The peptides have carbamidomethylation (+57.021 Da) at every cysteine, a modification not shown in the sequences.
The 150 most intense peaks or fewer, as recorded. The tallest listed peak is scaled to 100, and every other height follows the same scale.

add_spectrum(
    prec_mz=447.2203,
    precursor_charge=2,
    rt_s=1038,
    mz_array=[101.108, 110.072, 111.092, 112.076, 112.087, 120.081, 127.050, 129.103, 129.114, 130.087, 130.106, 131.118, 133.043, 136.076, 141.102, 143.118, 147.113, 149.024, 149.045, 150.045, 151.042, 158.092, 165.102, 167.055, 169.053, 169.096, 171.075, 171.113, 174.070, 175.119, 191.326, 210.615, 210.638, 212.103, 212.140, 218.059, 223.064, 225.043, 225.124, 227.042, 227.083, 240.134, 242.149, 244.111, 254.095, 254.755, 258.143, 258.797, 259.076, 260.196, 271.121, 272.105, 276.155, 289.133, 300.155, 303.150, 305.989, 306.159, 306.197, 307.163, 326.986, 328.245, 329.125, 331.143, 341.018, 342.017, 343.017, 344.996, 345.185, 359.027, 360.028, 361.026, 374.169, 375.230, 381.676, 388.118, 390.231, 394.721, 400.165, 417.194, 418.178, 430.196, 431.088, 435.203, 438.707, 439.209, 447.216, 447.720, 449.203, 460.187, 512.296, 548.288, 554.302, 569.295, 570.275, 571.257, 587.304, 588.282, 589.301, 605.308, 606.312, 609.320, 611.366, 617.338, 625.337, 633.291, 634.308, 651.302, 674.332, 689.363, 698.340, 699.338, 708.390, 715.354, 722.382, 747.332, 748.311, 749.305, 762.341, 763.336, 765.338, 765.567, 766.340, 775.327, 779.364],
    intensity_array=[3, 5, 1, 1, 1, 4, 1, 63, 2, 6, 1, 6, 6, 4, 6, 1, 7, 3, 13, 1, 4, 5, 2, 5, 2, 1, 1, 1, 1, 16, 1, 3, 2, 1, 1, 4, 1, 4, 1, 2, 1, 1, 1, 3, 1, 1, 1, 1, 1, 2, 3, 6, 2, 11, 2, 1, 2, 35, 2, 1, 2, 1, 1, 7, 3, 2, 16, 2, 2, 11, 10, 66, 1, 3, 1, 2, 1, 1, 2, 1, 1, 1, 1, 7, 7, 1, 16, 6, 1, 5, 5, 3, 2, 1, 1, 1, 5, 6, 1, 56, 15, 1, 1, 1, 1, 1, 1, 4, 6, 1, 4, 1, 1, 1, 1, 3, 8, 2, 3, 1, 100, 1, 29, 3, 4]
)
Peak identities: 175.119 -> y1, 306.159 -> y2, 435.203 -> y3, 548.288 -> y4, 605.308 -> y5, 765.338 -> y6, 289.133 -> b2, 588.282 -> b5, 158.092 -> y1-17, 417.194 -> y3-18, 418.178 -> y3-17, 747.332 -> y6-18, 748.311 -> y6-17, 374.169 -> y6-18^2+, 271.121 -> b2-18, 272.105 -> b2-17, 329.125 -> b3-17, 570.275 -> b5-18, 571.257 -> b5-17, 101.108 -> a1, 438.707 -> prec-17^2+, 143.118 -> int(GI-28), 171.113 -> int(GI), 218.059 -> int(CG), 300.155 -> int(GIE), 331.143 -> int(CGI), 460.187 -> int(CGIE), 112.087 -> imm(R-17), 129.114 -> imm(R), 133.043 -> imm(C(cam)), 307.163 -> y2 isotope, 439.209 -> prec-17^2+ isotope, 606.312 -> y5 isotope, 766.340 -> y6 isotope
Top candidate: KCGIEMR
Estimated confidence: very strong
Elemental formula: C35H64N12O11S2 | Calculated mass: 892.4259 Da | Mass error: +0.2 ppm | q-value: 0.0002

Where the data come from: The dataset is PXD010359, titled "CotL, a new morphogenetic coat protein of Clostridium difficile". Sample from Clostridioides difficile 630. Conditions of this sample: strain: 630; material: spores; extract: total spore proteins, urea 8 M. Protein digestion was performed with trypsin. Acquired on Q Exactive HF with HCD.